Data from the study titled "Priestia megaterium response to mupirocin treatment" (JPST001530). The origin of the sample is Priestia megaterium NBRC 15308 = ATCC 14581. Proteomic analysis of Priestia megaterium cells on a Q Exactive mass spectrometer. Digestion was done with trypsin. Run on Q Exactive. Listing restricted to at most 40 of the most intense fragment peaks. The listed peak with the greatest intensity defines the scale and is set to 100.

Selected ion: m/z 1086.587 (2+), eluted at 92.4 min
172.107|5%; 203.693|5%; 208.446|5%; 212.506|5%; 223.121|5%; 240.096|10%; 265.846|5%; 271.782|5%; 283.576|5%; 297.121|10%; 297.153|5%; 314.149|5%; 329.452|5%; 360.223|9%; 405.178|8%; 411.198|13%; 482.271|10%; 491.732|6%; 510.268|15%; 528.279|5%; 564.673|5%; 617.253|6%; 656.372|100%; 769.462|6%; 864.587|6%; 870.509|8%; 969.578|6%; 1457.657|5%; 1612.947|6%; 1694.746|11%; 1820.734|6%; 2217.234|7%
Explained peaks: 360.223 is y4 | 656.372 is y8 | 769.462 is y9 | 870.509 is y10 | 969.578 is y11 | 617.253 is b5-NH3 | 314.149 is internal QQG | 405.178 is internal FEQ | 411.198 is internal PGAAGG
Sequence: QTFEQQGIGTLVTLPGAAGGVK
Estimated confidence: tentative
Next best: none
Observed mass: 2171.159 Da